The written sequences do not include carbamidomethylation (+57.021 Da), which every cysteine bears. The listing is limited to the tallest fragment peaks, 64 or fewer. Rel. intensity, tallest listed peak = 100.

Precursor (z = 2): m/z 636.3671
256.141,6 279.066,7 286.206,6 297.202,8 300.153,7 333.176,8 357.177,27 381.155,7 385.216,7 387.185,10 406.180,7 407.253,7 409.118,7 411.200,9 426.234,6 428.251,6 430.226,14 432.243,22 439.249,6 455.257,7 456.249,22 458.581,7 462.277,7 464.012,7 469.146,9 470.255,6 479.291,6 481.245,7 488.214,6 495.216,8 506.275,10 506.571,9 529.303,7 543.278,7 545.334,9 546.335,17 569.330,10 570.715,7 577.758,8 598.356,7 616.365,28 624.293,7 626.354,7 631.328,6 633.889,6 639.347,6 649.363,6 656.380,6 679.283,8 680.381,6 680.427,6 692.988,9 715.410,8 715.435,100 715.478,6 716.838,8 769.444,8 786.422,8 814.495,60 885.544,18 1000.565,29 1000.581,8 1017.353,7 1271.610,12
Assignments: int LDA at 300.15, y3+ at 333.18, int GLDA at 357.18, b4+ at 387.19, y4+ at 432.24, y5+ at 545.33, y6-H2O+ at 598.36, y6+ at 616.37, y7+ at 715.44, y8+ at 814.50, y9+ at 885.54, y10+ at 1000.57
Proposed sequence: TGLDAVVALVDAK [secure, 99%]
Modifications: none | Elemental formula: C56H98N14O19 | Calculated mass: 1270.7133 Da | Precursor mass error: +5.0 ppm | Explained intensity: 45% | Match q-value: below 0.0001 | From protein: Cobalamin synthesis protein/P47K family protein (BruAb2_0247, Q579K0) | Organism: Brucella abortus | Stretches of unproven order: T1-L3, D11-K13

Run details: The sample was prepared from Brucella abortus. The sample: material: cell lysate; extract: Strep-tag affinity pull-down of MpcA (MagStrep XT beads). For digestion, trypsin was used. Data were collected on timsTOF Pro.